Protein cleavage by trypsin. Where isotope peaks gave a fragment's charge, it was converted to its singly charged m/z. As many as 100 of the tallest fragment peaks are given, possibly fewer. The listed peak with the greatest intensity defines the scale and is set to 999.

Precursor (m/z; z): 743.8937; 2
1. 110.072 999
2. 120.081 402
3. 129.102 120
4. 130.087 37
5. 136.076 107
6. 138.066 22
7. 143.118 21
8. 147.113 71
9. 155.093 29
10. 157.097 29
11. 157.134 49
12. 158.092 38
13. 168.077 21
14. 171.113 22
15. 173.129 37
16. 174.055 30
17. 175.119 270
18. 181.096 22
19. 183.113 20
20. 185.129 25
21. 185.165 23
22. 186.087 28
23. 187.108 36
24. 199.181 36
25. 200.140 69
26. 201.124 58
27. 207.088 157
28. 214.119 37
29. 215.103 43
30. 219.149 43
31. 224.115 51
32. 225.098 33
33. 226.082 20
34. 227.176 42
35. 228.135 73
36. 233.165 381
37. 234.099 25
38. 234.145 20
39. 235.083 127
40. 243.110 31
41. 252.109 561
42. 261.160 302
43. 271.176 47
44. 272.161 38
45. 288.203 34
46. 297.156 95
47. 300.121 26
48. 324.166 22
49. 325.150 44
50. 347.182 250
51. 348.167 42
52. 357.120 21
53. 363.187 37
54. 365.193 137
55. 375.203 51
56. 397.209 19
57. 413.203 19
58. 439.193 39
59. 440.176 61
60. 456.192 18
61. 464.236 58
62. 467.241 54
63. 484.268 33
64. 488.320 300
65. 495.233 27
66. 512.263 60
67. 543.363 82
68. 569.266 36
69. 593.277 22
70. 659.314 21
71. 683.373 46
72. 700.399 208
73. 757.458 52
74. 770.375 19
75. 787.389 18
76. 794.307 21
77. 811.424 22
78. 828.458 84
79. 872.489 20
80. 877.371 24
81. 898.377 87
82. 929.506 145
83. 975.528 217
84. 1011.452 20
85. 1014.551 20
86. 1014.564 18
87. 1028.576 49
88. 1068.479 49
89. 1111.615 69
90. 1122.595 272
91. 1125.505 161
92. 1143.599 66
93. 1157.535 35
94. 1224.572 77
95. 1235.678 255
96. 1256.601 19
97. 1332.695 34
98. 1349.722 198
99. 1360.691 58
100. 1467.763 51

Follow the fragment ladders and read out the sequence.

The neutral mass of the precursor (m/z 743.8937, 2+) is 1485.773 Da.

y series, C-terminal end first, starting from the mass of water plus a proton (19.018):
y1 175.119: +156.101 = R
y2 288.203: +113.084 = L/I
y4 488.320: +200.117 = maybe L/I + S, or T + V; order not shown
y6 700.399: +212.079 = maybe D + P; order not shown
y7 828.458: +128.059 = Q
y8 975.528: +147.070 = F
y9 1122.595: +147.067 = F
y10 1235.678: +113.083 = L/I
y11 1349.722: +114.044 = N
Step from the last y ion to MH+: 137.06 = H

b ladder, read from the N-terminal end, beginning with a proton (1.007):
b2 252.109: +251.102 = maybe H + N; order not shown
b3 365.193: +113.084 = L/I
b4 512.263: +147.070 = F
b6 787.389: +275.126 = maybe F + Q, or K + M(+15.99); order not shown

Result: HNLFFQ{212.079}{200.117}LR, incomplete where a mass is shown. Any L could be I.

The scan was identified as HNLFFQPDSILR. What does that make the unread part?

- PD: calculated 212.080, observed 212.079
- SI: calculated 200.116, observed 200.117
The whole peptide comes to 1485.773 Da, against 1485.773 measured.

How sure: very high
Fragment annotation: 110.072 immonium H | 120.081 immonium F | 158.092 y1-17 | 173.129 int(SI-28) | 175.119 y1 | 183.113 int(SI-18) | 199.181 int(IL-28) | 200.140 int(NL-28) | 201.124 int(SI) | 224.115 a2 | 227.176 int(IL) | 228.135 int(NL) | 233.165 int(LF-28) | 234.099 b2-18 | 235.083 b2-17 | 252.109 b2 | 261.160 int(LF) | 271.176 y2-17 | 288.203 y2 | 300.121 int(PDS) | 347.182 b3-18 | 348.167 b3-17 | 365.193 b3 | 375.203 int(NLF) | 413.203 int(PDSI) | 484.268 a4 | 488.320 y4 | 495.233 b4-17 | 512.263 b4 | 683.373 y6-17 | 700.399 y6 | 787.389 b6 | 811.424 y7-17 | 828.458 y7 | 975.528 y8 | 1122.595 y9 | 1235.678 y10 | 1332.695 y11-17 | 1349.722 y11